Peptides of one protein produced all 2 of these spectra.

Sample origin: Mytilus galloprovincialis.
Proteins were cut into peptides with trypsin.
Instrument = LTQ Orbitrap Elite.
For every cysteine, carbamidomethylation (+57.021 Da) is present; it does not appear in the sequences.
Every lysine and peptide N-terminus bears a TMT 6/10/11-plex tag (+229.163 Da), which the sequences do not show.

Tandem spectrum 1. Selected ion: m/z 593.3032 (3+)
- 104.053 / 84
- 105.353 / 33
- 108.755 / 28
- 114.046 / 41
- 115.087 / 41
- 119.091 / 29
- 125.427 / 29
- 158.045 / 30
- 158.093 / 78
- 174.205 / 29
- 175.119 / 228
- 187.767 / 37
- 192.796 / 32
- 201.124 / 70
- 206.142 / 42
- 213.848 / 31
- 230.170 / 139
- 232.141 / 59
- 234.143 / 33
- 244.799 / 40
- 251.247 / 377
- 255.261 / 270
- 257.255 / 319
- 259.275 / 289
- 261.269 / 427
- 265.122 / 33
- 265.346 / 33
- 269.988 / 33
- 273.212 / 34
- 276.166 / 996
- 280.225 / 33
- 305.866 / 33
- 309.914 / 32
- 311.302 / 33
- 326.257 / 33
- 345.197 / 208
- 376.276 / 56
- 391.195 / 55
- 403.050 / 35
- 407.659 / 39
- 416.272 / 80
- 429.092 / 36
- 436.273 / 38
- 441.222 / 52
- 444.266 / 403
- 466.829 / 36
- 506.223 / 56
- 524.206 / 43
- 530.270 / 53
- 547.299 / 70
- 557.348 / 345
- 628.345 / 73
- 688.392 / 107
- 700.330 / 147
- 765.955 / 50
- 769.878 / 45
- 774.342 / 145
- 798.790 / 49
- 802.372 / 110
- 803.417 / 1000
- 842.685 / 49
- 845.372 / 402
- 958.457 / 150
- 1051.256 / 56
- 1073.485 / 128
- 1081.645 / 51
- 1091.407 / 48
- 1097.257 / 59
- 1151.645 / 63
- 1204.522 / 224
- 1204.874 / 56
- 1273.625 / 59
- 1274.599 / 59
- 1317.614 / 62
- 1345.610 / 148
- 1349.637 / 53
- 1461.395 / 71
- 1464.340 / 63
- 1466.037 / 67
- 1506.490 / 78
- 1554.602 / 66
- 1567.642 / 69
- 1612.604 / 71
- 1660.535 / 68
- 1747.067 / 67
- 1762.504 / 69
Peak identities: 175.119 = y1 +R | 276.166 = y2 +T | 391.195 = y3 +D | 547.299 = y4 +R | 345.197 = b1 +D | 444.266 = b2 +V | 557.348 = b3 +I | 688.392 = b4 +M | 803.417 = b5 +D | 158.093 = y1-NH3 | 530.270 = y4-NH3 | 774.342 = y6-NH3 | 845.372 = y7-NH3 | 958.457 = y8-NH3 | 1073.485 = y9-NH3 | 1204.522 = y10-NH3 | 1317.614 = y11-NH3 | 416.272 = a2 | 104.053 = Imm-M | 230.170 = cleaved tag
Peptide call: DVIMDIAEDRDTR (0.99)

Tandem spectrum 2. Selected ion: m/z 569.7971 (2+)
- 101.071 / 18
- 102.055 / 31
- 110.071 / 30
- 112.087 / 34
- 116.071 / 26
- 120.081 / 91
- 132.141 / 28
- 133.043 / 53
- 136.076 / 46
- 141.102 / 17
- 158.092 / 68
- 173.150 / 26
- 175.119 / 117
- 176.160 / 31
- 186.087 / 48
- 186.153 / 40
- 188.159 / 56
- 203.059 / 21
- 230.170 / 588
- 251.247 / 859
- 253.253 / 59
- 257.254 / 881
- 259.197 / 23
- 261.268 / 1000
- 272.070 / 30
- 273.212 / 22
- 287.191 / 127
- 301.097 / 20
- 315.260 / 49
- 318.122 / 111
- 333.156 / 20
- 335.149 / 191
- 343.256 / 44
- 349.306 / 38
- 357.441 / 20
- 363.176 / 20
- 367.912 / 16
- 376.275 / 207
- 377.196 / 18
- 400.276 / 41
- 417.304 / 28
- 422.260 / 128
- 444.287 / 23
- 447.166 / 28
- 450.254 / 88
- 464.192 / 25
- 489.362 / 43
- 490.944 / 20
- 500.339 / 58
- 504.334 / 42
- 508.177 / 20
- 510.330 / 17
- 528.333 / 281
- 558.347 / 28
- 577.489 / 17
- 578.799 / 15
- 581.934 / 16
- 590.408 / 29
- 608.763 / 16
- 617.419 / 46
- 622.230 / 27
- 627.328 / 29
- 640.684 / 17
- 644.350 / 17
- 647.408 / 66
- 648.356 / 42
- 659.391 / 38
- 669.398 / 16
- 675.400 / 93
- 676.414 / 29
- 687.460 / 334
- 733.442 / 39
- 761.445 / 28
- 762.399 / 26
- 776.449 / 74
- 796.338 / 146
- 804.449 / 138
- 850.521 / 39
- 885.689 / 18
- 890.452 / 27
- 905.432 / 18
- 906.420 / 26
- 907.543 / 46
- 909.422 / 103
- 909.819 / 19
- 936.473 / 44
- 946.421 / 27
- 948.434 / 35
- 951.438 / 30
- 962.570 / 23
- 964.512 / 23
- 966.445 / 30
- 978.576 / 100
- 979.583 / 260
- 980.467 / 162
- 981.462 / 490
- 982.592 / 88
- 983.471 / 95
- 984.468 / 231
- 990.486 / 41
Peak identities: 175.119 = y1 +R | 335.149 = y2 +C | 464.192 = y3 +E | 796.338 = y6 +GQF | 343.256 = b1 +L | 400.276 = b2 +G | 528.333 = b3 +Q | 675.400 = b4 +F | 804.449 = b5 +E | 158.092 = y1-NH3 | 318.122 = y2-NH3 | 447.166 = y3-NH3 | 315.260 = a1 | 500.339 = a3 | 647.408 = a4 | 776.449 = a5 | 101.071 = Imm-Q | 102.055 = Imm-E | 112.087 = Imm-R-NH3 | 120.081 = Imm-F | 133.043 = Imm-C(cam) | 230.170 = cleaved tag
Peptide call: LGQFECR (0.98)

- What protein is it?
  Heparan sulfate proteoglycan 2 (Perlecan) (MGAL_10B082162, A0A8B6H9R0).